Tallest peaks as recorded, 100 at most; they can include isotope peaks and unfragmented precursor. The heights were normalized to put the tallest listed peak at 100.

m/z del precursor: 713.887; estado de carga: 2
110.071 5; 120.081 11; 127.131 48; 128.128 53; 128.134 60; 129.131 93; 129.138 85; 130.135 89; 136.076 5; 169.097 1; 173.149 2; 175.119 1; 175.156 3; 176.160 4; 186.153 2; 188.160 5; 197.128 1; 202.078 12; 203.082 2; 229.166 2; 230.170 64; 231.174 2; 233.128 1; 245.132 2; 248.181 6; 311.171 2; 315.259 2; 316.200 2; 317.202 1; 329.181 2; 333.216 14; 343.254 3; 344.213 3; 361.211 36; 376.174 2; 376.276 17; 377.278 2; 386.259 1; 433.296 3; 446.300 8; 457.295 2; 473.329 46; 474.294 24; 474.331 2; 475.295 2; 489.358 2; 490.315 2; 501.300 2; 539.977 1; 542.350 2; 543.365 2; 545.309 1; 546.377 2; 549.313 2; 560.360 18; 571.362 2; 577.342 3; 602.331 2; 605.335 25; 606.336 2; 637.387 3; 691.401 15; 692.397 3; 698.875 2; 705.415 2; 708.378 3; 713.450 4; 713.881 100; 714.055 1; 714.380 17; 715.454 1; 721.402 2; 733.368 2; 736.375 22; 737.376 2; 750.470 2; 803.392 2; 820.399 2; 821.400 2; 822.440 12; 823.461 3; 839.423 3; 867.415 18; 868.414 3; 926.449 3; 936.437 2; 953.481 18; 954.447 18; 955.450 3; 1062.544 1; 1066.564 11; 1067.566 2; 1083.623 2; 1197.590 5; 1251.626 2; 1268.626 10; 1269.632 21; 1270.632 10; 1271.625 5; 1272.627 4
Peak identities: 376.276 y(1) | 473.329 y(2) | 560.360 y(3) | 691.401 y(4) | 822.440 y(5) | 953.481 y(6) | 1066.564 y(7) | 361.211 b(1) | 474.294 b(2) | 605.335 b(3) | 736.375 b(4) | 867.415 b(5) | 954.447 b(6) | 542.350 y(3)-H2O | 936.437 b(6)-H2O | 333.216 a(1) | 446.300 a(2) | 577.342 a(3) | 708.378 a(4) | 839.423 a(5) | 926.449 a(6) | 245.132 int(IM) | 376.174 int(IMM) | 230.170 intact tag | 127.131 reporter ion | 128.128 reporter ion | 128.134 reporter ion | 129.131 reporter ion | 129.138 reporter ion | 130.135 reporter ion | 231.174 intact tag iso1 | 377.278 y(1) iso1 | 474.331 y(2) iso1 | 475.295 b(2) iso1 | 606.336 b(3) iso1 | 737.376 b(4) iso1 | 868.414 b(5) iso1 | 955.450 b(6) iso1 | 1067.566 y(7) iso1
Rank 1: (tmt)-MIMMMSPK(tmt)
Confidence: 99%
Modifications: a TMT 6/10/11-plex tag on the N-terminus and a TMT 6/10/11-plex tag on K8
Calculated monoisotopic mass: 1425.7622 Da
Intensity explained: 73%
Bonds covered: 7 of 7
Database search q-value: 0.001
Neutral mass: 1425.759 Da
Order taken from the database: none

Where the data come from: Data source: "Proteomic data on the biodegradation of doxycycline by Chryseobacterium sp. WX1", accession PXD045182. Sample species: Chryseobacterium sp. P567. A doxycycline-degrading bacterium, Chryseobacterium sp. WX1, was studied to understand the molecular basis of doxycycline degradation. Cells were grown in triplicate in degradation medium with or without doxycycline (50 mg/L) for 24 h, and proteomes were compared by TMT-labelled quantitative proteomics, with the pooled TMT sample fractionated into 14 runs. Experimental condition: strain: WX1; material: cells; time: 24 h; medium: doxycycline degradation medium. Enzyme used for proteolysis: trypsin. Acquired on Orbitrap Exploris 480 with HCD.